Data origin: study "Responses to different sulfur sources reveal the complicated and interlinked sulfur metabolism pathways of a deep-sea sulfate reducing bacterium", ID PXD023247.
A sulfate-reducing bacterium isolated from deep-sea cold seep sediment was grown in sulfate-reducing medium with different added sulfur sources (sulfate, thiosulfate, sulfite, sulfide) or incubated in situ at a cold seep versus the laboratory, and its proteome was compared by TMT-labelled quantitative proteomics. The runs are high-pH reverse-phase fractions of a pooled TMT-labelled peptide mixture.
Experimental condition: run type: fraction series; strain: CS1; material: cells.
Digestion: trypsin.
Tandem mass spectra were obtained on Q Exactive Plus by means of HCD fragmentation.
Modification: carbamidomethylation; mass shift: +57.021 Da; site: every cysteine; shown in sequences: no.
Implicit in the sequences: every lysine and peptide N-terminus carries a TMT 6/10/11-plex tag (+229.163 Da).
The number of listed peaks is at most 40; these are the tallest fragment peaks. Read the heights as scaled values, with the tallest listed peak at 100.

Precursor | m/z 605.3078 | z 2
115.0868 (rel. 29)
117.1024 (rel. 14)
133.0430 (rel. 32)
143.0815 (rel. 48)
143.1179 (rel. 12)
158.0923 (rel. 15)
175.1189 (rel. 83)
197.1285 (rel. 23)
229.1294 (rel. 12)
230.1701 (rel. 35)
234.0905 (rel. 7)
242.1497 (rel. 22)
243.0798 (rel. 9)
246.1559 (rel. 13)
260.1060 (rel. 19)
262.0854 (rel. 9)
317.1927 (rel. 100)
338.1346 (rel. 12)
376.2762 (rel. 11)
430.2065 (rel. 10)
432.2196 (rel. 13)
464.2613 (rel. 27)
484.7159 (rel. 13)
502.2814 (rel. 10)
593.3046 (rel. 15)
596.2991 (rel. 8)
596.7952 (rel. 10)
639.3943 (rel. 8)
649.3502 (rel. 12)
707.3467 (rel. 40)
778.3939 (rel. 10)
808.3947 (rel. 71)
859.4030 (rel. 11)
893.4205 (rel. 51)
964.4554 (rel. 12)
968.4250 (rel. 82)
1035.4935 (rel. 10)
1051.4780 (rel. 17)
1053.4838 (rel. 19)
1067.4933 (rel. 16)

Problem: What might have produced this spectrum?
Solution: GNTFEDAAR [confident, 99%]

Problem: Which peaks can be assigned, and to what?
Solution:
158.0923	y1-NH3
175.1189	y1
229.1294	y2-NH3
230.1701	cleaved tag
246.1559	y2
317.1927	y3
432.2196	y4
502.2814	b3
596.2991	p-H2O²⁺
596.7952	p-NH3²⁺
649.3502	b4
778.3939	b5
893.4205	b6
964.4554	b7
1035.4935	b8

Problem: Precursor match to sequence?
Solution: Error +1.8 ppm vs. calculated m/z 605.3067.

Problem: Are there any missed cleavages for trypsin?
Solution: No missed cleavages.